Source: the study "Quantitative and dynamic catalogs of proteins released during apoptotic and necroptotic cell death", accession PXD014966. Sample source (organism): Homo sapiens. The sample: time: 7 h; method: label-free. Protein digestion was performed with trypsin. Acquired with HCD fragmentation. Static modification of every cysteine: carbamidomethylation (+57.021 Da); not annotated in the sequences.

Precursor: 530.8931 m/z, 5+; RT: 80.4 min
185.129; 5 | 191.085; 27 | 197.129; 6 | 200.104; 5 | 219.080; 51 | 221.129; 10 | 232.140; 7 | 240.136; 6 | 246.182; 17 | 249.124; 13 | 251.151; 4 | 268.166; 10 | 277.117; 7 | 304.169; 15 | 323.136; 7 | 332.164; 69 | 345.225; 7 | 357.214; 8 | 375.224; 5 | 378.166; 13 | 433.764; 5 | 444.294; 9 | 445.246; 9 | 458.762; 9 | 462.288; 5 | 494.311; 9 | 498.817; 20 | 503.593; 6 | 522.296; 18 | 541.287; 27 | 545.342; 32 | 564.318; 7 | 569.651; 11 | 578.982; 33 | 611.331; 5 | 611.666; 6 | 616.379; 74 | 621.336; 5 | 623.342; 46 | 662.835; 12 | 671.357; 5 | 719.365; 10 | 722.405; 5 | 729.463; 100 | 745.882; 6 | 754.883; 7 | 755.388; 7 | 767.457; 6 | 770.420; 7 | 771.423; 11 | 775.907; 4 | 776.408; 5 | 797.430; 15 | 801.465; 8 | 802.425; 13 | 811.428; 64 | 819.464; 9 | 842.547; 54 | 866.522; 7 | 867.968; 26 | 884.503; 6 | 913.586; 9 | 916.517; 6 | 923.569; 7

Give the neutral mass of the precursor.
From (m/z − 1.00728) × 5 we get 2649.429 Da.

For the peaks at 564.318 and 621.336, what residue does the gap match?
Gap 57.018: glycine (G), residue mass 57.021.

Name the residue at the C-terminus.
That is lysine (K).

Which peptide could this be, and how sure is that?
1) ALLHEGPESPHRPSLIPPVTFEVK (prob. 0.99)

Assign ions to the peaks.
185.129 is b2, 246.182 is y2, 357.214 is y3-H2O, 375.224 is y3, 378.166 is internal-TFE, 458.762 is y8²⁺, 503.593 is b14³⁺, 522.296 is y4, 541.287 is b15³⁺, 564.318 is b5, 578.982 is b16³⁺, 611.331 is b17³⁺, 611.666 is b17³⁺ M+1, 621.336 is b6, 623.342 is y5, 722.405 is y6, 745.882 is b14-H2O²⁺, 754.883 is b14²⁺, 755.388 is b14²⁺ M+1, 802.425 is b22³⁺, 811.428 is b15²⁺, 819.464 is y7, 867.968 is b16²⁺, 916.517 is y8
Likely interfering peptide: M[+15.9949]ALLATVLGR (2+, m/z 530.81): 219.080 is b2, 232.140 is y2, 332.164 is b3, 345.225 is y3, 444.294 is y4, 445.246 is b4, 545.342 is y5, 616.379 is y6, 729.463 is y7, 842.547 is y8, 913.586 is y9